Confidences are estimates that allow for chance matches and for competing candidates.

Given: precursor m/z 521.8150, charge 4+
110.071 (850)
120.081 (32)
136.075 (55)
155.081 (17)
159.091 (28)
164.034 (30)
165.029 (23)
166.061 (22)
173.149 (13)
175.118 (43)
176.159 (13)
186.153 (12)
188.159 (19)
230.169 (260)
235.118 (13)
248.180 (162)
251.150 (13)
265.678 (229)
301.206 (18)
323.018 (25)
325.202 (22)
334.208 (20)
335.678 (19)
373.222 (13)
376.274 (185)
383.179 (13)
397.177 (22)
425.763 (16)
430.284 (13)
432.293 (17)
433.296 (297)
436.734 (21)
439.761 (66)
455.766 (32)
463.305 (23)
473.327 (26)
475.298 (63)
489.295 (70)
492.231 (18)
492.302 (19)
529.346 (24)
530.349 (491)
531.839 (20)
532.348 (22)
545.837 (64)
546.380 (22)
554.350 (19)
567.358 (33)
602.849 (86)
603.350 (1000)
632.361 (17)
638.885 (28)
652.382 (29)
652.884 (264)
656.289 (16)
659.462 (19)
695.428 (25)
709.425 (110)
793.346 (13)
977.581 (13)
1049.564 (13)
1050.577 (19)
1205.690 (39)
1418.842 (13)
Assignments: 376.27 = y1 | 433.30 = y2 | 530.35 = y3 | 265.68 = y3++ | 334.21 = y4++ | 439.76 = b3++ | 977.58 = b4 | 489.30 = b4++ | 545.84 = b5++ | 1205.69 = b6 | 603.35 = b6++ | 652.88 = b7++ | 709.43 = b8++ | 155.08 = PG internal | 235.12 = HP internal | 251.15 = LH internal | 110.07 = imm. H | 230.17 = whole tag
Leading candidate: [TMT6plex]-K[TMT6plex]QM[Dioxidation]VIDVLHPGK[TMT6plex]
Confidence in the match: good, 90%
Not ruled out: nothing close
Modified residues: a TMT 6/10/11-plex tag on the N-terminus, a TMT 6/10/11-plex tag on K1, dioxidation on M3 and a TMT 6/10/11-plex tag on K12
Theoretical neutral mass: 2083.2432 Da
Mass error: -5.9 ppm
Backbone bonds with an ion: 9 of 11
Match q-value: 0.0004
Precursor neutral mass: 2083.231 Da

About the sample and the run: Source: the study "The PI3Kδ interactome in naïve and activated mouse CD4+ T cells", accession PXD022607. Species of origin: Mus musculus. Sample details: material: CD4+ T cell blasts; extract: streptavidin affinity purification; mixed: p110δ-AviTag vs control pull-down, unstimulated vs TCR-stimulated. Digestion of the proteins employed trypsin. Spectra were acquired by HCD fragmentation; the instrument was Q Exactive Plus.